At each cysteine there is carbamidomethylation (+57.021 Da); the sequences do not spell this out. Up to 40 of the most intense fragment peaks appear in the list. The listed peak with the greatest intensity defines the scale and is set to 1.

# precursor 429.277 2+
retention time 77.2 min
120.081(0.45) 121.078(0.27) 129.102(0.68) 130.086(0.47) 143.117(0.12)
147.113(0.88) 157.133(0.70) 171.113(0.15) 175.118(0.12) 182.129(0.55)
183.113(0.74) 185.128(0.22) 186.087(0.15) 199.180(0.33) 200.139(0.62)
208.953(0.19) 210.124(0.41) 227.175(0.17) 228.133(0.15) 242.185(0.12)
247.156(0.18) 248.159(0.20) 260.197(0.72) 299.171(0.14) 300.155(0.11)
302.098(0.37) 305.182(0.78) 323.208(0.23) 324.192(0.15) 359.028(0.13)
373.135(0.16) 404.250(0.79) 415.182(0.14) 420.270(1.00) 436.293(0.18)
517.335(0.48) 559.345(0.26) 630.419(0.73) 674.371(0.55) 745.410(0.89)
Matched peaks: 129.10 -> y_1-H2O, 130.09 -> y_1-NH3, 147.11 -> y_1, 199.18 -> internal LI-CO, 200.14 -> a_2, 210.12 -> b_2-H2O, 227.18 -> internal LI, 228.13 -> b_2, 248.16 -> y_2, 305.18 -> y_3, 323.21 -> b_3-H2O, 324.19 -> b_3-NH3, 404.25 -> y_4, 420.27 -> p-H2O++, 436.29 -> b_4-H2O, 517.34 -> y_5, 630.42 -> y_6
Candidate: QVLIVGTK
Reliability: 99%
Calculated mass: 856.5382 Da
Share of listed intensity explained: 53%
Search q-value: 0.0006
Observed mass: 856.539 Da
Residues the ladder does not order: Q1-V2
Likely also present: IADGEILK [z=2] - 185.13 -> b_2, 260.20 -> y_2, 300.16 -> b_3, 559.35 -> y_5, 674.37 -> y_6, 745.41 -> y_7

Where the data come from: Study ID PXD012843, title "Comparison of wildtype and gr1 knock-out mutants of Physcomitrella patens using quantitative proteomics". Sample from Physcomitrium patens. Experimental condition: material: protonema; treatment: low light; mixed genotypes: wild type background (plastid roGFP2 sensor line) and gr1 knockout. Proteins were digested with trypsin. Data were collected with HCD fragmentation on Q Exactive.